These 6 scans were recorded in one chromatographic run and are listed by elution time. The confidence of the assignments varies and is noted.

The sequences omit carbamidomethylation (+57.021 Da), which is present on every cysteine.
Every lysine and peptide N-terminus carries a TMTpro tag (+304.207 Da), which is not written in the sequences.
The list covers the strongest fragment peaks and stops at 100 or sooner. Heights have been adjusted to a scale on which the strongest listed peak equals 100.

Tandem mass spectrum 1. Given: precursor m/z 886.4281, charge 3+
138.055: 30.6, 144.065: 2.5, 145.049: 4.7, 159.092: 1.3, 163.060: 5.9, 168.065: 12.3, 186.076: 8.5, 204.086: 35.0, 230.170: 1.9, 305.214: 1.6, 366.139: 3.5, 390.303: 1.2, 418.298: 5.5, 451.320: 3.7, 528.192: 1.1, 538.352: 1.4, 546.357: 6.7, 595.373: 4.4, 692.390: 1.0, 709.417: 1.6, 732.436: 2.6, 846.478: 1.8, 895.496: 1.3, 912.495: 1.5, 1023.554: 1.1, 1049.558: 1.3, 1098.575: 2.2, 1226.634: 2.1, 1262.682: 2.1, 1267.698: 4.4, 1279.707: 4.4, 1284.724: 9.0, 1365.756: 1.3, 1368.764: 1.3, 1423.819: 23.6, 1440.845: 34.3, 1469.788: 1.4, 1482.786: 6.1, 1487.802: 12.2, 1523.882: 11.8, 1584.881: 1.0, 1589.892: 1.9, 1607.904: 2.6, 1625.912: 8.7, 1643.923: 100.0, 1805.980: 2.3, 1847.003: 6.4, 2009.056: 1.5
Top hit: LQWNGSK, glycosylated (about 1216 Da of glycan, composition uncertain) [90%]
Matched peaks: 451.320 -> y1 +K | 538.352 -> y2 +S | 595.373 -> y3 +G | 709.417 -> y4 +N | 895.496 -> y5 +W | 1023.554 -> y6 +Q | 418.298 -> b1 +L | 546.357 -> b2 +Q | 732.436 -> b3 +W | 846.478 -> b4 +N | 692.390 -> y4-NH3 | 390.303 -> a1 | 138.055 -> HexNAc fragment | 144.065 -> HexNAc fragment | 168.065 -> HexNAc-2H2O | 186.076 -> HexNAc-H2O | 204.086 -> HexNAc | 366.139 -> HexHexNAc | 528.192 -> Hex2HexNAc | 1440.845 -> Y0 | 1643.923 -> Y1 | 1847.003 -> Y2 | 2009.056 -> Y3 | 159.092 -> imm(W) | 305.214 -> intact tag

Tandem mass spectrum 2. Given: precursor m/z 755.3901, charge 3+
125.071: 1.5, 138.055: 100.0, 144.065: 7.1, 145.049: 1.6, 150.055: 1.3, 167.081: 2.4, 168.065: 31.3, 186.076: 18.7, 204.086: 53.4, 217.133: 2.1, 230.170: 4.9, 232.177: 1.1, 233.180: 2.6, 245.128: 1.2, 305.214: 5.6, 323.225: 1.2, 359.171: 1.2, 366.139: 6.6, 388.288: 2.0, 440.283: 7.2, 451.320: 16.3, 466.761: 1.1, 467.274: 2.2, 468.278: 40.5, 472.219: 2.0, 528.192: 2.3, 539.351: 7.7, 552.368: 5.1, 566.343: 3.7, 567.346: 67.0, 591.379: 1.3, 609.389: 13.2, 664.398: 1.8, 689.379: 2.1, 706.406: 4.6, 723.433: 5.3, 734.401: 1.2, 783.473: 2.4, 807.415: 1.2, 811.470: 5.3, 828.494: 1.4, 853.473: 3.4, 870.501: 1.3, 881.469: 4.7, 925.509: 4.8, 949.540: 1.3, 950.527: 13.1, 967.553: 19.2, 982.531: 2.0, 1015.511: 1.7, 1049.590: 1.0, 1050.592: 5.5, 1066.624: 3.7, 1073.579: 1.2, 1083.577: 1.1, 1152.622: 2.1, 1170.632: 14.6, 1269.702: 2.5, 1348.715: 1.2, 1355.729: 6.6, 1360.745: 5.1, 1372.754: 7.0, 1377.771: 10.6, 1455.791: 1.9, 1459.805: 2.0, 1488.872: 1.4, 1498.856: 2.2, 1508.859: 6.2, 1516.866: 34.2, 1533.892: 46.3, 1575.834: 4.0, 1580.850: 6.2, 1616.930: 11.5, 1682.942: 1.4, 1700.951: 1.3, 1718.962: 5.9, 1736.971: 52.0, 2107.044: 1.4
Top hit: YVPFN[Glycan:HexNAc2Hex2]GTK [90%]
Matched peaks: 451.320 -> y1 +K | 552.368 -> y2 +T | 609.389 -> y3 +G | 723.433 -> y4 +N | 870.501 -> y5 +F | 967.553 -> y6 +P | 1066.624 -> y7 +V | 468.278 -> b1 +Y | 567.346 -> b2 +V | 664.398 -> b3 +P | 811.470 -> b4 +F | 925.509 -> b5 +N | 982.531 -> b6 +G | 1083.577 -> b7 +T | 591.379 -> y3-H2O | 706.406 -> y4-NH3 | 853.473 -> y5-NH3 | 949.540 -> y6-H2O | 950.527 -> y6-NH3 | 1049.590 -> y7-NH3 | 440.283 -> a1 | 539.351 -> a2 | 783.473 -> a4 | 138.055 -> HexNAc fragment | 144.065 -> HexNAc fragment | 168.065 -> HexNAc-2H2O | 186.076 -> HexNAc-H2O | 204.086 -> HexNAc | 366.139 -> HexHexNAc | 528.192 -> Hex2HexNAc | 1533.892 -> Y0 | 1736.971 -> Y1 | 217.133 -> internal-PF-CO | 245.128 -> internal-PF | 359.171 -> internal-PFN | 305.214 -> intact tag

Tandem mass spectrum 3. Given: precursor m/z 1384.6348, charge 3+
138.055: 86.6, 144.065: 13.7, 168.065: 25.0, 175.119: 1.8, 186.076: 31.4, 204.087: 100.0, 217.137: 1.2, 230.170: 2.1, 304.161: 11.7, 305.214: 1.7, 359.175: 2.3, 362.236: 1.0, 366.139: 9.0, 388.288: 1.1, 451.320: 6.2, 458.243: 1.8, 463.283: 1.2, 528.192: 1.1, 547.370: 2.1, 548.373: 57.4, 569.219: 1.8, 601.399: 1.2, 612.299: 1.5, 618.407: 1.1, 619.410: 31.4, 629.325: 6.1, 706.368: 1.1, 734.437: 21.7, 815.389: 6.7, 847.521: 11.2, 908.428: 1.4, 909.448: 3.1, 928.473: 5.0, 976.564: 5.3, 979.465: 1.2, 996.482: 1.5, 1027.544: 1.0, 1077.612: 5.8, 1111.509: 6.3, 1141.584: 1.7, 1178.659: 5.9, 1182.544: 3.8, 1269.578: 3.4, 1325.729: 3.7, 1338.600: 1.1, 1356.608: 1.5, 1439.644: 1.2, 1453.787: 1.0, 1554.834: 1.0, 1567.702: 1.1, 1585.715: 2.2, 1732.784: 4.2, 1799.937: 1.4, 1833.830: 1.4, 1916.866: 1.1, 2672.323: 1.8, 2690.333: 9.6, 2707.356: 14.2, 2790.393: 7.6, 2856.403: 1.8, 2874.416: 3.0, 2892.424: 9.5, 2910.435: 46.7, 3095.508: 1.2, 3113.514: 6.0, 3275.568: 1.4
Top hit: GTNESDASSTQFTTEIDAPK, glycosylated (about 1445 Da of glycan, composition uncertain) [90%]
Matched peaks: 451.320 -> y1 +K | 548.373 -> y2 +P | 619.410 -> y3 +A | 734.437 -> y4 +D | 847.521 -> y5 +I | 976.564 -> y6 +E | 1077.612 -> y7 +T | 1178.659 -> y8 +T | 1325.729 -> y9 +F | 1453.787 -> y10 +Q | 1554.834 -> y11 +T | 1799.937 -> y14 +ASS | 362.236 -> b1 +G | 463.283 -> b2 +T | 706.368 -> b4 +NE | 908.428 -> b6 +SD | 979.465 -> b7 +A | 601.399 -> y3-H2O | 138.055 -> HexNAc fragment | 144.065 -> HexNAc fragment | 168.065 -> HexNAc-2H2O | 186.076 -> HexNAc-H2O | 204.087 -> HexNAc | 366.139 -> HexHexNAc | 528.192 -> Hex2HexNAc | 2707.356 -> Y0 | 2910.435 -> Y1 | 3113.514 -> Y2 | 3275.568 -> Y3 | 305.214 -> intact tag

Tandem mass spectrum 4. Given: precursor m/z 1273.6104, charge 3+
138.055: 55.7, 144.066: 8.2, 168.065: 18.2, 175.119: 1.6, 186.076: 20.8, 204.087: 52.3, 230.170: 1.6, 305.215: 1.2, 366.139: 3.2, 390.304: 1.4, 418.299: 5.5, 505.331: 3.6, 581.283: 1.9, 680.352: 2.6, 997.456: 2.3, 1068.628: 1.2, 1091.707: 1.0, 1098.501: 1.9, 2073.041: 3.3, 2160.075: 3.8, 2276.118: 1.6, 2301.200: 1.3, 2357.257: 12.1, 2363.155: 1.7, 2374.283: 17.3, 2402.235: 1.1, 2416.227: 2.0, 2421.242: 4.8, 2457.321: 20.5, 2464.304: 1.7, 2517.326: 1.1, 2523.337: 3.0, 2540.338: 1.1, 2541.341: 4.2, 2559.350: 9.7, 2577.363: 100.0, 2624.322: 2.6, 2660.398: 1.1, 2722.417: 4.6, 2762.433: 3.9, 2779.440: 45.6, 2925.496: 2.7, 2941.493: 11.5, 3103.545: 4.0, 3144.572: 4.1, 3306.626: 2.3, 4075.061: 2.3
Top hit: ISPGKNATGMEVGWYR, glycosylated (about 1445 Da of glycan, composition uncertain) [90%]
Matched peaks: 175.119 -> y1 +R | 581.283 -> y4 +GWY | 680.352 -> y5 +V | 997.456 -> y8 +GME | 1098.501 -> y9 +T | 418.299 -> b1 +I | 505.331 -> b2 +S | 1091.707 -> b5 +PGK | 390.304 -> a1 | 138.055 -> HexNAc fragment | 144.066 -> HexNAc fragment | 168.065 -> HexNAc-2H2O | 186.076 -> HexNAc-H2O | 204.087 -> HexNAc | 366.139 -> HexHexNAc | 2374.283 -> Y0 | 2577.363 -> Y1 | 305.215 -> intact tag

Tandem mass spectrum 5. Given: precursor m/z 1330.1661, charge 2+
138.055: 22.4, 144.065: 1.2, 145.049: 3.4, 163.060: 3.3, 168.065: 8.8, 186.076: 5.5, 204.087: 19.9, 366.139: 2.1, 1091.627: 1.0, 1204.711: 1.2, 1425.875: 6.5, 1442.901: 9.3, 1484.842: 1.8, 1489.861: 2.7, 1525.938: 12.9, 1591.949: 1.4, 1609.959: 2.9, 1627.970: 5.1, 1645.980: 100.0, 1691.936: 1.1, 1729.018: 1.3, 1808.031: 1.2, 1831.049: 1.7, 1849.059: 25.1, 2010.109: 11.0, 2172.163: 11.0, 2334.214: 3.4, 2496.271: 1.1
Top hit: no peptide assigned

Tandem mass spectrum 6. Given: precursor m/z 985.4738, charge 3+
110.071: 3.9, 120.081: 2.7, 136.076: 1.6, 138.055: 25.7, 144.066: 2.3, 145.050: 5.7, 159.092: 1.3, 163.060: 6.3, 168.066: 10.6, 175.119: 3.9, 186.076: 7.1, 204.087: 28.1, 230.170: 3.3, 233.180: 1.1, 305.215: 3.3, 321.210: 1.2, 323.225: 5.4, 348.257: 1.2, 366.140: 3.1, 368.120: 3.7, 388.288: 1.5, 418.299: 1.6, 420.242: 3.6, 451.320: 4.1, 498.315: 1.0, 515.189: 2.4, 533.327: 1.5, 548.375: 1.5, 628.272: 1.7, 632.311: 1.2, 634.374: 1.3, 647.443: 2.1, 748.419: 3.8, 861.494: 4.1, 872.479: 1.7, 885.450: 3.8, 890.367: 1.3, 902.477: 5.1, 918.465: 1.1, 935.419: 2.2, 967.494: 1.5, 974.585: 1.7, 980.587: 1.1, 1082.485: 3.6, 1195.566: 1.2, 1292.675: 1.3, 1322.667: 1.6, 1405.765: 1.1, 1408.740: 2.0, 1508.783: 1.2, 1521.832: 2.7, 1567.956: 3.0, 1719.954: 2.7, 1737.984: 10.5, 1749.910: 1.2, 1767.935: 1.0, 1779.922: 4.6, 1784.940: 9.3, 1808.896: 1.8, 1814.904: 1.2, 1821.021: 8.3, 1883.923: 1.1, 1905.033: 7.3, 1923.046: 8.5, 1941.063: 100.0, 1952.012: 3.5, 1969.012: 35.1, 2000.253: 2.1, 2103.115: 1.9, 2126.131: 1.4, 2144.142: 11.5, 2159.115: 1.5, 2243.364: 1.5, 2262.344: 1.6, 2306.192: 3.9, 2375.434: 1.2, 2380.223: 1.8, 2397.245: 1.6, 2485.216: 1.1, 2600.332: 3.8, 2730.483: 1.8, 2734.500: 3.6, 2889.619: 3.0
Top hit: DITNLIN[Glycan:HexNAc2Hex5]NTFIR [90%]
Matched peaks: 175.119 -> y1 +R | 420.242 -> b1 +D | 533.327 -> b2 +I | 634.374 -> b3 +T | 748.419 -> b4 +N | 861.494 -> b5 +L | 974.585 -> b6 +I | 138.055 -> HexNAc fragment | 144.066 -> HexNAc fragment | 168.066 -> HexNAc-2H2O | 186.076 -> HexNAc-H2O | 204.087 -> HexNAc | 366.140 -> HexHexNAc | 1737.984 -> Y0 | 1941.063 -> Y1 | 2144.142 -> Y2 | 2306.192 -> Y3 | 120.081 -> imm(F) | 305.215 -> intact tag

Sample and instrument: Sample from Rattus norvegicus. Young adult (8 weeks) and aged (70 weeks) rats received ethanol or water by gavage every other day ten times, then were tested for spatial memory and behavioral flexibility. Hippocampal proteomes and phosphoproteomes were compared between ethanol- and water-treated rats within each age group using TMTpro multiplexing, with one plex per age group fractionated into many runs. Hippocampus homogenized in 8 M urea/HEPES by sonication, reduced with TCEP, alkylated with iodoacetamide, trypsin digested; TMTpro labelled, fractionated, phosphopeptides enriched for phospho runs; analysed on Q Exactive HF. Sample conditions: material: hippocampus; time: young adult (8 weeks old at start); tmt mix: ethanol gavage and water gavage rats; fraction: 11. The enzyme used for digestion was trypsin. Instrument | Q Exactive HF.